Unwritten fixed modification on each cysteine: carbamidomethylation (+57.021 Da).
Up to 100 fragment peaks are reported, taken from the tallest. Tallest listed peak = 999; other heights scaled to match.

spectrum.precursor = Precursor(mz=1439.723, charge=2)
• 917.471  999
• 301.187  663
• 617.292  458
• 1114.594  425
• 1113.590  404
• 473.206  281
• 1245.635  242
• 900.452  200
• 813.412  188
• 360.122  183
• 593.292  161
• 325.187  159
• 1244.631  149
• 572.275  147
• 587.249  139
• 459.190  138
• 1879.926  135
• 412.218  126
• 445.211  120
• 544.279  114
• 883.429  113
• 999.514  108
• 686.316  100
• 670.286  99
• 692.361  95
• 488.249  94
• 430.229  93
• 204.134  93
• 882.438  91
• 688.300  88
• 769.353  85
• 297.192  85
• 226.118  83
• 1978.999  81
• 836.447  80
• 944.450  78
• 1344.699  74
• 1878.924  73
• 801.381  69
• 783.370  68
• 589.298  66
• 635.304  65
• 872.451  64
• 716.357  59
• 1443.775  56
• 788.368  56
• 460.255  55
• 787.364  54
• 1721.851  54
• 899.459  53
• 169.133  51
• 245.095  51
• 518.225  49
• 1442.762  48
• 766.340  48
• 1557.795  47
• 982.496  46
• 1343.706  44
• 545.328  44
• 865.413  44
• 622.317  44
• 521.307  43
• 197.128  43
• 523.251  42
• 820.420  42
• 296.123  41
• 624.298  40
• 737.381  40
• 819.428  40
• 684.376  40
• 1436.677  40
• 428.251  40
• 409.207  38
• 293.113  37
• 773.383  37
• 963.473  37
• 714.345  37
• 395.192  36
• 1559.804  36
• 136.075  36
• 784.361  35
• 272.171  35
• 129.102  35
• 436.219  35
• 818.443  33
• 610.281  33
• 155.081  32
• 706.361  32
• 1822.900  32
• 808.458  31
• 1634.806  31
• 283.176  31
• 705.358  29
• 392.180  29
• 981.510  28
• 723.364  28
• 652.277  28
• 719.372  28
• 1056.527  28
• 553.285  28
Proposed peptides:
1. VPM(+15.99)DINTIVGTYDVVMPVPGAVYEPGK with an M+1 precursor | fairly high, 90%
Chemical formula: C130H205N29O40S2 | Intensity explained: 79% | Backbone bonds with an ion: 19 of 26 | Precursor neutral mass: 2877.431 Da (M+1 peak) | Residues the ladder does not order: V1-P2, M3-D4, G10-Y12, P17-V18, G20-A21, G26-K27
Peaks accounted for:
m/z 917.471: y9+
m/z 301.187: y3+
m/z 617.292: internal-PGAVYE
m/z 1114.594: y11+ isotope
m/z 1113.590: y11+
m/z 473.206: internal-PM(+15.99)DI
m/z 1245.635: y12+ isotope
m/z 900.452: b8+
m/z 360.122: internal-PM(+15.99)D
m/z 593.292: y5+
m/z 325.187: internal-VPGA
m/z 1244.631: y12+
m/z 572.275: b5+
m/z 587.249: internal-PM(+15.99)DIN
m/z 459.190: b4+
m/z 1879.926: y18+ isotope
m/z 412.218: y4-H2O+
m/z 445.211: internal-DVVM
m/z 544.279: a5+
m/z 883.429: b8-NH3+
m/z 999.514: b9+
m/z 686.316: b6+
m/z 692.361: y6+
m/z 488.249: internal-PGAVY
m/z 430.229: y4+
m/z 204.134: y2+
m/z 882.438: b8-H2O+
m/z 688.300: internal-PM(+15.99)DINT
m/z 769.353: b7-H2O+
m/z 226.118: internal-PGA
m/z 836.447: b8-CH4SO+
m/z 1344.699: y13+ isotope
m/z 1878.924: y18+
m/z 872.451: a8+
m/z 1443.775: y14+ isotope
m/z 788.368: b7+ isotope
m/z 787.364: b7+
m/z 899.459: y9-H2O+
m/z 169.133: a2+
m/z 245.095: internal-PM(+15.99)
m/z 1442.762: y14+
m/z 1557.795: y15+
m/z 982.496: b9-NH3+
m/z 1343.706: y13+
m/z 622.317: b6-CH4SO+
m/z 521.307: internal-PVPGAV
m/z 197.128: b2+
m/z 820.420: y8+
m/z 428.251: internal-NTIV
m/z 293.113: internal-YE
m/z 395.192: b4-CH4SO+
m/z 136.075: immonium Y
m/z 129.102: y1-H2O+
m/z 155.081: internal-PG
m/z 283.176: y3-H2O+
m/z 392.180: internal-VYE
m/z 981.510: b9-H2O+
m/z 723.364: b7-CH4SO+

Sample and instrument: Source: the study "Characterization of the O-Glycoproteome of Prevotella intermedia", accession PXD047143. The specimen is from Prevotella intermedia ATCC 25611 = DSM 20706. Experimental condition: strain: ATCC 25611. Enzyme used for proteolysis: trypsin. The instrument in this experiment was Orbitrap Fusion Lumos.